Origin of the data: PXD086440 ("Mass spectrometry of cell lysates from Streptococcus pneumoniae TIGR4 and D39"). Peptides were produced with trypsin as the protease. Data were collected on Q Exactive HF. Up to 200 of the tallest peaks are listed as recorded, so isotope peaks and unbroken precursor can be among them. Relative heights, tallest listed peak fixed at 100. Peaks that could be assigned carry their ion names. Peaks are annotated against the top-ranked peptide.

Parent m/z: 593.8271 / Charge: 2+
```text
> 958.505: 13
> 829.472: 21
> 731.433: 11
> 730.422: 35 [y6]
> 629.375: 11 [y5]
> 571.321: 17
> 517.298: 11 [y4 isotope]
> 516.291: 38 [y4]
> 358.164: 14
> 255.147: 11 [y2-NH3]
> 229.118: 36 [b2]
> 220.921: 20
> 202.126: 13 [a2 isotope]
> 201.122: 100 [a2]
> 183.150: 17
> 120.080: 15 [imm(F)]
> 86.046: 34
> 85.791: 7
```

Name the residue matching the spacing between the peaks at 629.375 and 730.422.
It works out to 101.047, which fits threonine (T) (residue mass 101.048).

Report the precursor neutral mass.
1185.640 Da, which is the difference m/z − 1.00728 multiplied by 2.

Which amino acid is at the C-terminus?
Arginine, written R.

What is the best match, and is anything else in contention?
DIEVTLPFPR, high, 99%

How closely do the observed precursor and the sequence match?
Calculated m/z 593.8270 implies an error of +0.2 ppm.